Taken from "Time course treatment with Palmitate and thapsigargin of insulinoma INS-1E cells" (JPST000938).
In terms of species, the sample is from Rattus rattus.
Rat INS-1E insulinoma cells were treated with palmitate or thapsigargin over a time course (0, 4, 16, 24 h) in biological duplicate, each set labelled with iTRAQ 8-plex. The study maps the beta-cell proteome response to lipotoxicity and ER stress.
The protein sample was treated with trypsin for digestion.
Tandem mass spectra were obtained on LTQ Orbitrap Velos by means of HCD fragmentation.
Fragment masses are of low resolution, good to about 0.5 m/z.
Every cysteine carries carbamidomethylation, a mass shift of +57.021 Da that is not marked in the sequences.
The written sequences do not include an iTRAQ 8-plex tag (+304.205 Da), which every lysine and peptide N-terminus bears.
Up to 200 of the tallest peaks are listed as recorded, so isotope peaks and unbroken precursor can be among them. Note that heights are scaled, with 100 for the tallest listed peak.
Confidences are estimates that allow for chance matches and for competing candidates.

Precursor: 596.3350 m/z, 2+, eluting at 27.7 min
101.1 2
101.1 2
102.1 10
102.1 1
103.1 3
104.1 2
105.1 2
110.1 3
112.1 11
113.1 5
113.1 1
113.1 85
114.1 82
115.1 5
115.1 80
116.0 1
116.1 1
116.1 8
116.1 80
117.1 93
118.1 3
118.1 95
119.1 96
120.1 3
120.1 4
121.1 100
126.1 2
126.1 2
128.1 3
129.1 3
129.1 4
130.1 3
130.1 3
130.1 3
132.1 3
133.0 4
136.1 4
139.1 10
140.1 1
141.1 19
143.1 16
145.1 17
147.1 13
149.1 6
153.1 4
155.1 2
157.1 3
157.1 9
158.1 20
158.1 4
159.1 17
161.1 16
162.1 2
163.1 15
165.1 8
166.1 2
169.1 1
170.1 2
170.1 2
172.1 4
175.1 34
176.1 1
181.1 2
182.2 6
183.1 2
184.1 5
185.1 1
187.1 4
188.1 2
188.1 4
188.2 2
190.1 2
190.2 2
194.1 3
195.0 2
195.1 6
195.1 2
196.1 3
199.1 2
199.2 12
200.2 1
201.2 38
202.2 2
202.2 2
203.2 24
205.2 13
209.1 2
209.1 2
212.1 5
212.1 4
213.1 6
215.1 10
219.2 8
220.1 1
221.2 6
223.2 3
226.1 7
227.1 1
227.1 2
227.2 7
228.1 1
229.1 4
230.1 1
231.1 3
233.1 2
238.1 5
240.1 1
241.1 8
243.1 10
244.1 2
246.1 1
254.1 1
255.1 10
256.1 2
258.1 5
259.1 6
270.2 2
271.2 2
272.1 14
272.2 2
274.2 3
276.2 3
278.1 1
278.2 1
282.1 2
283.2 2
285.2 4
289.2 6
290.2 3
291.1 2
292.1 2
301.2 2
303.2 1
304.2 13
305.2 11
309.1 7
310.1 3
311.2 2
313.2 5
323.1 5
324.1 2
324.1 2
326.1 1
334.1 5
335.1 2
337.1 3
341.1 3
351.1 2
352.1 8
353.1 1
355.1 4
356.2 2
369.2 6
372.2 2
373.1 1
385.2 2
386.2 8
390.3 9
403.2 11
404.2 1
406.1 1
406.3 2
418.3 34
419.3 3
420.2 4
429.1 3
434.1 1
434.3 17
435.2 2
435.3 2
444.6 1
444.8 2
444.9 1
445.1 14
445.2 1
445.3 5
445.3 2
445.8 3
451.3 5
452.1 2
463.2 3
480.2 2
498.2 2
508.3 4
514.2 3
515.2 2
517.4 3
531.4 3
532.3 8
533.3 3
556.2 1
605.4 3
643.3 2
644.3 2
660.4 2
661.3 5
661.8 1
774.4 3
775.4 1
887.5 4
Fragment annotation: 175.1 -> y(1), 289.2 -> y(2), 403.2 -> y(3), 532.3 -> y(4), 661.3 -> y(5), 774.4 -> y(6), 418.3 -> b(1), 531.4 -> b(2), 660.4 -> b(3), 157.1 -> y(1)-H2O, 386.2 -> y(3)-NH3, 390.3 -> a(1), 404.2 -> y(3) 13C, 419.3 -> b(1) 13C, 533.3 -> y(4) 13C, 775.4 -> y(6) 13C
Putative peptide: ILEENNR (good)
Molecular formula: C43[13C]7H86N15[15N]O17; Theoretical neutral mass: 1190.6562 Da; Precursor mass error: -0.6 ppm; Matched intensity: 9%; Order not shown by the fragments: none